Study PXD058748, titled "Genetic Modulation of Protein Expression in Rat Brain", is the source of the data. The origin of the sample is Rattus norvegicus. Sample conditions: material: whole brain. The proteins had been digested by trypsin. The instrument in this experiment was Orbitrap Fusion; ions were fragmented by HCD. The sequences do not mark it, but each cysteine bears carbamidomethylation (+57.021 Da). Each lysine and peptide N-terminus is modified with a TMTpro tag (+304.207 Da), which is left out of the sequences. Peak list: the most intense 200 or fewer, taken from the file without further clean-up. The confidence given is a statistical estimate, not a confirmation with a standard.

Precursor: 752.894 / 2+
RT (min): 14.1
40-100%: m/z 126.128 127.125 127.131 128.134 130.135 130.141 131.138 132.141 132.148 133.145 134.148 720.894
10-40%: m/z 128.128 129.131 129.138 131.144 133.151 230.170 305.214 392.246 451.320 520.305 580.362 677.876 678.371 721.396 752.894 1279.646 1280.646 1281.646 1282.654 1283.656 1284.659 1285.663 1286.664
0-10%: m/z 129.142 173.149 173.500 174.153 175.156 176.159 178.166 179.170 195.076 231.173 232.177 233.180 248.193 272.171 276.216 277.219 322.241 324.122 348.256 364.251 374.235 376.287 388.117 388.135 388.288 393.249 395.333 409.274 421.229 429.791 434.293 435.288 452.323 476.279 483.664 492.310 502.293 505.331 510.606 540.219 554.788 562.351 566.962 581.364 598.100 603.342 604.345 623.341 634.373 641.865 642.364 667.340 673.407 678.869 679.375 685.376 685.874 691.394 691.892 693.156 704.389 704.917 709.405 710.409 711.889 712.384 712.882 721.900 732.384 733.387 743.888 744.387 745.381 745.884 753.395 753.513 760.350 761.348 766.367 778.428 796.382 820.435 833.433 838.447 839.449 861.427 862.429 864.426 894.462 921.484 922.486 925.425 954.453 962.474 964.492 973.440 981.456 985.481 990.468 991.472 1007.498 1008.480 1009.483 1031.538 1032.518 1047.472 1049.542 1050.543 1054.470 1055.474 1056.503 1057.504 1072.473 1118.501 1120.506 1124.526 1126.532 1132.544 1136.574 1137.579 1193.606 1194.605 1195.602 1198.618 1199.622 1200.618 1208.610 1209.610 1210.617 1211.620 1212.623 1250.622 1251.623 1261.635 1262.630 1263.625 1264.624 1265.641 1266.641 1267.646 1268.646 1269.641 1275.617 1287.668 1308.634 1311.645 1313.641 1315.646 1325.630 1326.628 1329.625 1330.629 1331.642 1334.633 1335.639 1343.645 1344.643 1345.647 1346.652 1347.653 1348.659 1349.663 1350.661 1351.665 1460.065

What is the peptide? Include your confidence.
SQM(ox)EEEK [0.99]

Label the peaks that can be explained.
126.128	tag reporter
127.125	tag reporter
127.131	tag reporter
128.128	tag reporter
128.134	tag reporter
129.131	tag reporter
129.138	tag reporter
129.142	tag reporter
130.135	tag reporter
130.141	tag reporter
131.138	tag reporter
131.144	tag reporter
132.141	tag reporter
132.148	tag reporter
133.145	tag reporter
133.151	tag reporter
134.148	tag reporter
305.214	tag ion
364.251	a1
388.135	int. EEE
392.246	b1
393.249	b1 M+1
434.293	y1-NH3
451.320	y1
452.323	y1 M+1
492.310	a2
502.293	b2-H2O
520.305	b2
562.351	y2-H2O
580.362	y2
581.364	y2 M+1
603.342	b3-CH4SO
604.345	b3-CH4SO M+1
667.340	b3
691.394	y3-H2O
709.405	y3
710.409	y3 M+1
720.894	precursor-CH4SO++
721.396	precursor-CH4SO++ M+1
721.900	precursor-CH4SO++ M+2
732.384	b4-CH4SO
733.387	b4-CH4SO M+1
743.888	precursor-H2O++
744.387	precursor-NH3++
752.894	precursor++
753.395	precursor++ M+1
796.382	b4
820.435	y4-H2O
838.447	y4
839.449	y4 M+1
861.427	b5-CH4SO
862.429	b5-CH4SO M+1
921.484	y5-CH4SO
922.486	y5-CH4SO M+1
925.425	b5
985.481	y5
990.468	b6-CH4SO
991.472	b6-CH4SO M+1
1049.542	y6-CH4SO
1050.543	y6-CH4SO M+1
1054.470	b6
1055.474	b6 M+1

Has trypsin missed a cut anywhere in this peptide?
The peptide contains none.

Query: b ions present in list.
b1, b2, b3, b4, b5 and b6.

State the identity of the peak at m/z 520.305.
That's b2 at m/z 520.305, in other words the first 2 residues (SQ), charge 1+.

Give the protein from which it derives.
1-phosphatidylinositol 4,5-bisphosphate phosphodiesterase beta-1 (Plcb1, P10687), residues 1089 to 1095.